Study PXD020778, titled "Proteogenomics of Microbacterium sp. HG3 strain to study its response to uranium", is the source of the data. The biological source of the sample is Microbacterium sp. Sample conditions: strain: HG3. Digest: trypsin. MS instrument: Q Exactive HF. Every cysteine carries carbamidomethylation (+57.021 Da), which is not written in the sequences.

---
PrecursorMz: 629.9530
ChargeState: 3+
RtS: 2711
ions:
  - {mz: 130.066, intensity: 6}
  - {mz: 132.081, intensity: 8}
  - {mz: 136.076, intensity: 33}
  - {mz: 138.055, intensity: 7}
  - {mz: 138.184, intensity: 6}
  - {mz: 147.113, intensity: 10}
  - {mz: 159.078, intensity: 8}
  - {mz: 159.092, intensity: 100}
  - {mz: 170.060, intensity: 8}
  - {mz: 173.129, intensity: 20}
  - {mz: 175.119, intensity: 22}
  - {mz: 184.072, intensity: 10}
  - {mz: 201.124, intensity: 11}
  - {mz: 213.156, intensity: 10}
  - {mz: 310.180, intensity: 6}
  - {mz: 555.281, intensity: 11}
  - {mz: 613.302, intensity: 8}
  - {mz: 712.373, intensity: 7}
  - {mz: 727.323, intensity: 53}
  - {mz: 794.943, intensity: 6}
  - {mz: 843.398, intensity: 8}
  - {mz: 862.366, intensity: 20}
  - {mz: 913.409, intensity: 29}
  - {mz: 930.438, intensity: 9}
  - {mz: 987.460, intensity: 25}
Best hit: AM[+15.9949]KEDGVDIWGDGSTYK (confidence 90%)
Chemical formula: C81H122N20O30S
Theoretical neutral mass: 1886.8356 Da
Intensity explained: 59%
Cleavages seen: 6 of 16
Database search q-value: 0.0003
Identified fragments:
ion	m/z
y1+	147.113
y2+	310.180
y5+	555.281
y7+	727.323
y8+	913.409
b8+	862.366
immonium Y	136.076
immonium W	159.092